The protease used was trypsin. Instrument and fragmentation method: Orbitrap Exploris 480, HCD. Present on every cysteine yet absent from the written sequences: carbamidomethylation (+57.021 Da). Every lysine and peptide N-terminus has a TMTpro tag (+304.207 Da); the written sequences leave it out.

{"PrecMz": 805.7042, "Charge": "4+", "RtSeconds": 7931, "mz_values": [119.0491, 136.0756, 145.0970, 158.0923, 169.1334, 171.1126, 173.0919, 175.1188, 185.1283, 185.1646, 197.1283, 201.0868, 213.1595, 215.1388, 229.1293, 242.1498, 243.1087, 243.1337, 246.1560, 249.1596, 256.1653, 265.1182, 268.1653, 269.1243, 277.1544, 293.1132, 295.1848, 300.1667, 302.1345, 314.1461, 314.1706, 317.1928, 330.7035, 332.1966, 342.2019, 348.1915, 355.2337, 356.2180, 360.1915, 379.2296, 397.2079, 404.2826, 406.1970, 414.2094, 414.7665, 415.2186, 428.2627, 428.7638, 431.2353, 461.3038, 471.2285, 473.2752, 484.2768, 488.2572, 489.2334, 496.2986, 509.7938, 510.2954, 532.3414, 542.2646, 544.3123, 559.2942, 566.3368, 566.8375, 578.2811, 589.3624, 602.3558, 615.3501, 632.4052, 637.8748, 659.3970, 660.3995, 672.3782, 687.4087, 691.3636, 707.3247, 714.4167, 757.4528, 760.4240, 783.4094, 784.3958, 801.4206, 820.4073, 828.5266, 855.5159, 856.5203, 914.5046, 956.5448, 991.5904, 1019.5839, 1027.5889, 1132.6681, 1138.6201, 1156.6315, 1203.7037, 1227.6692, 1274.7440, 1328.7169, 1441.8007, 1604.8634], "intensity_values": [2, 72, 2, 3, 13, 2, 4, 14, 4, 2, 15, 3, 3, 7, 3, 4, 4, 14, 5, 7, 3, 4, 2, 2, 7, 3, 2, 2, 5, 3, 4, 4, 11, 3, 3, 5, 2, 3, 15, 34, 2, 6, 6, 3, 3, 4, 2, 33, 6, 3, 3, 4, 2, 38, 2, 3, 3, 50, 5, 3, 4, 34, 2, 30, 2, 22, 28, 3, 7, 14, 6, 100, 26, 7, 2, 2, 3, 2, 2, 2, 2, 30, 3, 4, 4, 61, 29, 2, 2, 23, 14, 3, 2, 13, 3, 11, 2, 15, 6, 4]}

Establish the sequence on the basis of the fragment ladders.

The neutral mass of the precursor (m/z 805.7042, 4+) is 3218.788 Da.

y series, read from the C-terminus, beginning at water plus a proton (19.018):
y1 175.1188: +156.1010 = R
y2 246.1560: +71.0372 = A
y3 317.1928: +71.0368 = A
y4 431.2353: +114.0425 = N
y5 488.2572: +57.0219 = G
y6 559.2942: +71.0370 = A
y7 672.3782: +113.0840 = L/I
y8 801.4206: +129.0424 = E
y9 914.5046: +113.0840 = L/I
y10 1027.5889: +113.0843 = L/I
y11 1156.6315: +129.0426 = E
y12 1227.6692: +71.0377 = A
y13 1328.7169: +101.0477 = T
y14 1441.8007: +113.0838 = L/I
y15 1604.8634: +163.0627 = Y
From the final y ion to the whole peptide (MH+): 1614.93 = an unread stretch

b ladder from the N-terminus, baseline proton = 1.007:
b1 404.2826: +403.2753 = V with the terminal +304.21
b2 461.3038: +57.0212 = G
b3 532.3414: +71.0376 = A
b4 589.3624: +57.0210 = G
b5 660.3995: +71.0371 = A
b6 757.4528: +97.0533 = P
b7 856.5203: +99.0675 = V
b8 1019.5839: +163.0636 = Y
b9 1132.6681: +113.0842 = L/I
b10 1203.7037: +71.0356 = A
b11 1274.7440: +71.0403 = A

Across the two ladders, b 1274.7440 to the complement of y 1604.8634: 341.19 = an unread stretch

These singly charged ions give only part of the sequence: VGAGAPVYLAA[341.19]YLTAELLELAGNAAR. Read L as L or I.

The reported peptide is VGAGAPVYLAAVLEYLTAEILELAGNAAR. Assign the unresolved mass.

The gap of 341.19 is VLE, calculated 341.195.
Total: 3218.788 Da calculated, 3218.788 Da from the precursor.

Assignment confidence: high, 99%
Peaks accounted for: 136.0756: imm(Y), 145.0970: int TA-CO, 158.0923: y(1)-NH3, 169.1334: int PV-CO, 171.1126: int AV, 173.0919: int TA, 175.1188: y(1), 185.1283: int LA, 185.1646: int VL-CO, 197.1283: int PV, 201.0868: int AE, 213.1595: int VL, 215.1388: int LT, 229.1293: y(2)-NH3, 242.1498: int AAV, 243.1087: int AGN, 243.1337: int LE, 246.1560: y(2), 249.1596: int YL-CO, 256.1653: int LAA, 265.1182: int EY-CO, 268.1653: int APV, 277.1544: int YL, 293.1132: int EY, 300.1667: y(3)-NH3, 302.1345: int TAE, 314.1461: int AGNA, 314.1706: int AEI, 317.1928: y(3), 342.2019: int VLE, 348.1915: int YLA, 355.2337: int LAAV, 356.2180: int EIL, 360.1915: int PVY, 404.2826: b(1), 406.1970: int LEY, 414.2094: y(4)-NH3, 415.2186: int LTAE, 431.2353: y(4), 461.3038: b(2), 471.2285: y(5)-NH3, 473.2752: int PVYL, 488.2572: y(5), 532.3414: b(3), 542.2646: y(6)-NH3, 544.3123: int PVYLA, 559.2942: y(6), 589.3624: b(4), 615.3501: int PVYLAA, 632.4052: a(5), 660.3995: b(5), 672.3782: y(7), 757.4528: b(6), 783.4094: y(8)-H2O, 784.3958: y(8)-NH3, 801.4206: y(8), 828.5266: a(7), 856.5203: b(7), 914.5046: y(9), 991.5904: a(8), 1019.5839: b(8), 1027.5889: y(10), 1132.6681: b(9), 1138.6201: y(11)-H2O, 1156.6315: y(11), 1203.7037: b(10), 1227.6692: y(12), 1274.7440: b(11), 1328.7169: y(13), 1441.8007: y(14), 1604.8634: y(15)